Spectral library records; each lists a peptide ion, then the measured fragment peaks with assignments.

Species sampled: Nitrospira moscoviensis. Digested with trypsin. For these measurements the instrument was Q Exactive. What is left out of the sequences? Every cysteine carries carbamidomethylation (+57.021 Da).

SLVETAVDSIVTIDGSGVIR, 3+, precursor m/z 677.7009
144.6604; 87
159.0907; 95
173.1275; 790 [a(2)]
175.1179; 355 [y(1)]
183.1115; 115 [b(2)-H2O]
187.1429; 293 [internal-TI-CO]
201.1226; 693 [b(2)]
209.0374; 83
215.1365; 89 [internal-TI]
215.6890; 112
221.6067; 105
229.1173; 195 [internal-VE]
281.9164; 86
300.1917; 124 [b(3)]
420.7703; 94
444.2926; 150 [y(4)]
531.3267; 154 [y(5)]
565.2921; 126
567.3380; 117
583.3093; 199 [b(6)-H2O]
588.3428; 980 [y(6)]
703.3672; 1000 [y(7)]
816.4499; 348 [y(8)]
836.1686; 123
899.4930; 106 [y(9)-H2O]
917.4984; 545 [y(9)]
949.0773; 105
1016.5685; 236 [y(10)]
1844.8867; 106
Confidence in the match: 99%